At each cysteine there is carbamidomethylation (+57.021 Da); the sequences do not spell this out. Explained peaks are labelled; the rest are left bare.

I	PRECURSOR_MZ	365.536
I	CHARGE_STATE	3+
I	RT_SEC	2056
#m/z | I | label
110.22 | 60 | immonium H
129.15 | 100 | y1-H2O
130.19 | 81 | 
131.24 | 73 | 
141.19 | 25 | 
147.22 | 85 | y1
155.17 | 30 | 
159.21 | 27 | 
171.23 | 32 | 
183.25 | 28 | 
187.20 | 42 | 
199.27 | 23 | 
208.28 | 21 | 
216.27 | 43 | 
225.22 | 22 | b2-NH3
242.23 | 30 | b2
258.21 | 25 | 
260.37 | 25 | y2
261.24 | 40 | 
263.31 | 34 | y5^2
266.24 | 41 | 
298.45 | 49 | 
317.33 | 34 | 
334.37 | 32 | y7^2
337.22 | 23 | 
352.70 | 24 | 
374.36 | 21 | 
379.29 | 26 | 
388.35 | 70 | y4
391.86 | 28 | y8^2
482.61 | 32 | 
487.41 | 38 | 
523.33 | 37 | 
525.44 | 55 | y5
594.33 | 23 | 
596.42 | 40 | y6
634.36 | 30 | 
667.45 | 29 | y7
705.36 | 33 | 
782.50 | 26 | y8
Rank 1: LQADAAHGALK
Estimated confidence: 99%
Not ruled out: none close
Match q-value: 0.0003
Residues whose order the peaks leave open: L1-Q2, G8-A9

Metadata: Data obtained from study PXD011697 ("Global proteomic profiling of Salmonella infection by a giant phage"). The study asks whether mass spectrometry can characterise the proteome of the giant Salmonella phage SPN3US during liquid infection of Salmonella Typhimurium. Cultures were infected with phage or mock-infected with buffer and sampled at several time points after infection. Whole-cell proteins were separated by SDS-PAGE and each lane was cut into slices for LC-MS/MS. Sample details: organism: Salmonella enterica serovar Typhimurium; material: cells; medium: M9CA medium with glucose. The proteins were cleaved with trypsin. The measurements were made on Orbitrap Fusion Lumos. Fragment tolerance: 0.5 m/z.